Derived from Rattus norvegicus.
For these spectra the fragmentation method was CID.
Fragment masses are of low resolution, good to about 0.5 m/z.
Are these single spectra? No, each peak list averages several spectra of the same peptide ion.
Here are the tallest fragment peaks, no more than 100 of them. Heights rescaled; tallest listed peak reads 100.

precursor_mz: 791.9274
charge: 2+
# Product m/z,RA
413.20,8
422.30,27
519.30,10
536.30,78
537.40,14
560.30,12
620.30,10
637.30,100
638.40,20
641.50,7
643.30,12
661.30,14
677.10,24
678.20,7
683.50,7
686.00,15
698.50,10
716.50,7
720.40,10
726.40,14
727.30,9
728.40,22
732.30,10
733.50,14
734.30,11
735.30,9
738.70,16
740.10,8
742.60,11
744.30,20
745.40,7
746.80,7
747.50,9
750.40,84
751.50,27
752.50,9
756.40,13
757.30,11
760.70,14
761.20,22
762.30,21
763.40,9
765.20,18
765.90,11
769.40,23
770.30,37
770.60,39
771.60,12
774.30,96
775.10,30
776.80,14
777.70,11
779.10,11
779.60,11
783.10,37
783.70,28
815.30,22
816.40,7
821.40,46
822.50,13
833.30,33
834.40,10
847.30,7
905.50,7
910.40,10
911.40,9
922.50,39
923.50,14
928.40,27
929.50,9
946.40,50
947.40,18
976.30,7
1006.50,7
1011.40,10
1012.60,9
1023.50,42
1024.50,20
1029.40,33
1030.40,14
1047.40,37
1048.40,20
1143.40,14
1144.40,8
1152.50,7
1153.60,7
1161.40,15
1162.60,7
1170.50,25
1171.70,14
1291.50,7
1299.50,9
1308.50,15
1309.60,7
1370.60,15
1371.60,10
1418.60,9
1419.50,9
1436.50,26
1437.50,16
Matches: {"LVAEFTTALTNFQK": "99%"}
Mods: none
Chemical formula: C73H115N17O22
Bond coverage: 12 of 13
Source protein: Syntaxin-7 (Stx7, O70257)
Location: 93-106
Order taken from the database: L1-V2
Assigned peaks: {"y5": 637.30, "y6": 750.40, "y4": 536.30, "b9": 946.40, "y7": 821.40, "y9": 1023.50, "y8": 922.50, "precursor-18(2+)": 783.10, "b10": 1047.40, "b8": 833.30, "y3": 422.30, "b9-18": 928.40, "y6 M+1": 751.50, "b13": 1436.50, "y10": 1170.50, "b8-18": 815.30, "y9 M+1": 1024.50, "y5 M+1": 638.40, "b7-18": 744.30, "b10 M+1": 1048.40, "b9 M+1": 947.40, "b13 M+1": 1437.50, "b11": 1161.40, "y12(2+)": 686.00, "y12": 1370.60, "b12": 1308.50, "b6": 661.30, "y4 M+1": 537.40, "y10 M+1": 1171.70, "y8 M+1": 923.50, "y7 M+1": 822.50, "b5": 560.30, "b6-18": 643.30, "b8 M+1": 834.40, "y12 M+1": 1371.60, "y5-17": 620.30, "b9-18 M+1": 929.50, "b13-18": 1418.60, "y11": 1299.50, "b4": 413.20, "b11 M+1": 1162.60, "b12 M+1": 1309.60, "y10-17": 1153.60, "y9-17": 1006.50, "b12-17": 1291.50, "b7-18 M+1": 745.40, "b8-18 M+1": 816.40, "y10-18": 1152.50, "y11-18(2+)": 641.50, "y8-17": 905.50}